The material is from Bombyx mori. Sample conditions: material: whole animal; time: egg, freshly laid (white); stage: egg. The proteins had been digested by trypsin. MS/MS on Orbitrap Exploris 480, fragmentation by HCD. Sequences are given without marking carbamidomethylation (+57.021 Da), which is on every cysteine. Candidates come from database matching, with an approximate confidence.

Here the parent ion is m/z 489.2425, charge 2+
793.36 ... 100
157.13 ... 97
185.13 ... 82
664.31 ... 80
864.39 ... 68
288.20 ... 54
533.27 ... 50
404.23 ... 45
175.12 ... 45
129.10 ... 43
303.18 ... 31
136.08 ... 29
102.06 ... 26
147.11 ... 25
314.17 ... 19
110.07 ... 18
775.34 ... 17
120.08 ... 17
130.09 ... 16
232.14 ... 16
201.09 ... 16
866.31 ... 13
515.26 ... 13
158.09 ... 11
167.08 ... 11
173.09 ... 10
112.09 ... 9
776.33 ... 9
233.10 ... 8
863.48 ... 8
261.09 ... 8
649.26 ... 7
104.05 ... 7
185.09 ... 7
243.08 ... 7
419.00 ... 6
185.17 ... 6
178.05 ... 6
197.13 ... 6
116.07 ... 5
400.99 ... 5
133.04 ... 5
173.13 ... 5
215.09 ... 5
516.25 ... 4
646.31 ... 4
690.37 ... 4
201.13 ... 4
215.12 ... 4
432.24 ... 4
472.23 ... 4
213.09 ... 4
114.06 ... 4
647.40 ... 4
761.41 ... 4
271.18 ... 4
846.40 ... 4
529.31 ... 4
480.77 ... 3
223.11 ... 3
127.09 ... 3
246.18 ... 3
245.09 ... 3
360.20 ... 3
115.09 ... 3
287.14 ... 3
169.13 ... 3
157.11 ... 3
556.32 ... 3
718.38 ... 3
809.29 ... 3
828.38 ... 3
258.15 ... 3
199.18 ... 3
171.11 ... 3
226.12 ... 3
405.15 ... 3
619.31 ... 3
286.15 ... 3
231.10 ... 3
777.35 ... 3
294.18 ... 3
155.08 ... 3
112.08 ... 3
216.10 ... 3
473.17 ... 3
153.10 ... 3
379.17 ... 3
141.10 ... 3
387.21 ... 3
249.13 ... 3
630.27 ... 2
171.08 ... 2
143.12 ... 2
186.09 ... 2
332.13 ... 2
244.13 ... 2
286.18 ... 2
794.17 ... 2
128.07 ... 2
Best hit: LAEMETAGR
Certainty: confident, 99%
Mods: none
Formula: C39H68N12O15S
Monoisotopic mass: 976.4648 Da
Error: +5.8 ppm
Precursor neutral mass: 976.470 Da
What each peak is:
175.12  y1+
232.14  y2+
303.18  y3+
404.23  y4+
533.27  y5+
664.31  y6+
793.36  y7+
864.39  y8+
185.13  b2+
314.17  b3+
157.11  y1-H2O+
158.09  y1-NH3+
215.12  y2-NH3+
387.21  y4-NH3+
515.26  y5-H2O+
775.34  y7-H2O+
776.33  y7-NH3+
157.13  a2+
155.08  int. TA-H2O
173.09  int. TA
201.09  int. AE
213.09  int. ET-H2O
231.10  int. ET
233.10  int. EM-CO
243.08  int. EM-H2O
261.09  int. EM
332.13  int. AEM
102.06  imm. E
104.05  imm. M
112.09  imm. R-NH3